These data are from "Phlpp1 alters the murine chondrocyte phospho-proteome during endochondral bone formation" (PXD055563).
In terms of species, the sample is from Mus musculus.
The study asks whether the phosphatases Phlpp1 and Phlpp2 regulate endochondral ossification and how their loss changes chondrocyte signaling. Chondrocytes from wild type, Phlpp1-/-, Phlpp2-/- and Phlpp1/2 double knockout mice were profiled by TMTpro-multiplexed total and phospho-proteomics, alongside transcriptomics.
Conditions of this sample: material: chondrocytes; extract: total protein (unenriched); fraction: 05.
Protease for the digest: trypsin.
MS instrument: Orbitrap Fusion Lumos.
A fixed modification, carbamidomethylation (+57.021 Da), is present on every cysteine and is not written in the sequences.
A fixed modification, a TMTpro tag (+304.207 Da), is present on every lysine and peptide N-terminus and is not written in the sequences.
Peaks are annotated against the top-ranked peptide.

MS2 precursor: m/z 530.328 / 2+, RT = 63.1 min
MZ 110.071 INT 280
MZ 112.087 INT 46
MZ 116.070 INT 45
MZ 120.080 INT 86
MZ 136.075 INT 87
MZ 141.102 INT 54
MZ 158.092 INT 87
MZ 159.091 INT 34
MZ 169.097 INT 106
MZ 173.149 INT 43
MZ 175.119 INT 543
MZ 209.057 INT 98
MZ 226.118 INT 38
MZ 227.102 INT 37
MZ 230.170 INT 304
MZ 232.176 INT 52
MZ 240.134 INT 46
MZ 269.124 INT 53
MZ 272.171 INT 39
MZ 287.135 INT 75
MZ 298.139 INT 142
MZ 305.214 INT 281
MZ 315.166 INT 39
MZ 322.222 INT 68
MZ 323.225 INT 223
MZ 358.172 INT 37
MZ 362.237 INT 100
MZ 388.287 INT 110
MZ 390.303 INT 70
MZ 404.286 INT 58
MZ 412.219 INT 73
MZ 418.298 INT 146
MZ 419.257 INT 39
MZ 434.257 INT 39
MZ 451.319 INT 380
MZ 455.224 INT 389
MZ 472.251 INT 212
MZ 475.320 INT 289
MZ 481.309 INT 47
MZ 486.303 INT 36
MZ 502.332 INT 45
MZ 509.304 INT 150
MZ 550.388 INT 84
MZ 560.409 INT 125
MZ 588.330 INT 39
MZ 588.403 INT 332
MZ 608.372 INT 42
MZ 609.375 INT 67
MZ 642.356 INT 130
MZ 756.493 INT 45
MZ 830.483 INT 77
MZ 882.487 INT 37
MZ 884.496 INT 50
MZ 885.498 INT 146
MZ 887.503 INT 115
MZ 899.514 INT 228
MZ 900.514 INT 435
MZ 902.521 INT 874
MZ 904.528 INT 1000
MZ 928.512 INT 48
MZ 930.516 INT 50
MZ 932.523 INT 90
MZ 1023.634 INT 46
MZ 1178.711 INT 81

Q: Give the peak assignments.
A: 175.119 y1; 455.224 y4-NH3; 588.403 b3; 475.320 b2; 305.214 tag ion; 472.251 y4; 418.298 b1; 298.139 PAE internal; 642.356 y6; 560.409 a3; 158.092 y1-NH3; 287.135 y2-NH3; 390.303 a1; 112.087 immonium R-NH3; 756.493 b5; 358.172 y3-NH3

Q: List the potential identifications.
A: {"IGIPAER": "strong, 95%"}

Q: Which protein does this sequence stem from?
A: Tyrosine-protein kinase transmembrane receptor ROR2 (Ror2, Q9Z138), residues 303 to 309.